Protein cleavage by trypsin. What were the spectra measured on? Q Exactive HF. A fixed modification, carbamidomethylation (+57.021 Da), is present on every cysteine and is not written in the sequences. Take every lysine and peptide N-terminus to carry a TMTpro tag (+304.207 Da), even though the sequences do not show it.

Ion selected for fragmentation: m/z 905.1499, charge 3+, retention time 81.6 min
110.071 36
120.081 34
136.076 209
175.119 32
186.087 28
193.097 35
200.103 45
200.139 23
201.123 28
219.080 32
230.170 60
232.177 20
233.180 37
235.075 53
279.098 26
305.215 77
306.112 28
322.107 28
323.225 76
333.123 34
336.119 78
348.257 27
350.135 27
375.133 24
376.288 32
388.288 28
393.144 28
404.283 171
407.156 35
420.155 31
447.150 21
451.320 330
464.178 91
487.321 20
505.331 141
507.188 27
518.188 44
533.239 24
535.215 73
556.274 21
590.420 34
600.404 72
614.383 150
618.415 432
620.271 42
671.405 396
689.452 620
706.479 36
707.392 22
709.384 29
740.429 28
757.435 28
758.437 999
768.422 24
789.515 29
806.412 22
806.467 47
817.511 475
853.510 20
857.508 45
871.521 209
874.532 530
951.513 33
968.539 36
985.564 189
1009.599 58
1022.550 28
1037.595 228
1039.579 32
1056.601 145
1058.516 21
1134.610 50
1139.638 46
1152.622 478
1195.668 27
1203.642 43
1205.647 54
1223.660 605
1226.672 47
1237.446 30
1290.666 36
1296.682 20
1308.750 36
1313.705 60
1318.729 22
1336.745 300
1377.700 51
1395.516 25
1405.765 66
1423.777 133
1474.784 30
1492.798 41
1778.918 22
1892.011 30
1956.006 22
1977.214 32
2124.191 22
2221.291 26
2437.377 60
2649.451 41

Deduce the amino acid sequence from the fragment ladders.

Converting the precursor at m/z 905.1499 (3+) to neutral mass gives 2712.428 Da.

y ladder, starting at 19.018 for water plus a proton, read from the C-terminus:
y1 451.320: +432.302 = K(+304.21)
y2 614.383: +163.063 = Y
y3 671.405: +57.022 = G
y4 758.437: +87.032 = S
y5 871.521: +113.084 = L/I
y6 985.564: +114.043 = N
y7 1056.601: +71.037 = A
y8 1203.642: +147.041 = M(+15.99)
y9 1290.666: +87.024 = S
y10 1377.700: +87.034 = S
Between the last y ion and the whole peptide (MH+): 1335.74 = an unassigned stretch

The b ladder begins at 1.007 (a proton) and is read from the N-terminus:
b1 404.283: +403.276 = V with the terminal +304.21
b2 505.331: +101.048 = T
b3 618.415: +113.084 = L/I
b4 689.452: +71.037 = A
b5 817.511: +128.059 = Q
b6 874.532: +57.021 = G
b7 1037.595: +163.063 = Y
b8 1152.622: +115.027 = D
b9 1223.660: +71.038 = A
b10 1336.745: +113.085 = L/I
b11 1423.777: +87.032 = S
b ion 1956.006: +532.229 = an unassigned stretch

VTIAQGYDALSSM[Oxidation]ANISGYK matches; calculated mass 2712.429 Da. The mass differences alone cannot distinguish L from I.

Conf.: 0.99
Peaks accounted for:
136.076	immonium Y
186.087	int(QG)
200.103	int(AQ)
201.123	int(LS)
219.080	int(M[Oxidation]A)
235.075	int(SM[Oxidation])
279.098	int(YD)
305.215	intact tag
306.112	int(SM[Oxidation]A)
322.107	int(SSM[Oxidation])
333.123	int(M[Oxidation]AN)
336.119	int(GYD)
350.135	int(YDA)
376.288	a1
393.144	int(SSM[Oxidation]A)
404.283	b1
407.156	int(GYDA)
420.155	int(SM[Oxidation]AN)
451.320	y1
464.178	int(QGYD)
487.321	b2-H2O
505.331	b2
590.420	a3
600.404	b3-H2O
614.383	y2
618.415	b3
671.405	y3
689.452	b4
740.429	y4-H2O
758.437	y4
789.515	a5
817.511	b5
853.510	y5-H2O
857.508	b6-NH3
871.521	y5
874.532	b6
968.539	y6-NH3
985.564	y6
1009.599	a7
1037.595	b7
1039.579	y7-NH3
1056.601	y7
1134.610	b8-H2O
1139.638	y8-CH4SO
1152.622	b8
1195.668	a9
1203.642	y8
1205.647	b9-H2O
1223.660	b9
1226.672	y9-CH4SO
1290.666	y9
1308.750	a10
1313.705	y10-CH4SO
1318.729	b10-H2O
1336.745	b10
1377.700	y10
1405.765	b11-H2O
1423.777	b11
1492.798	b12-H2O
1778.918	b15-CH4SO
1892.011	b16-CH4SO
1956.006	b16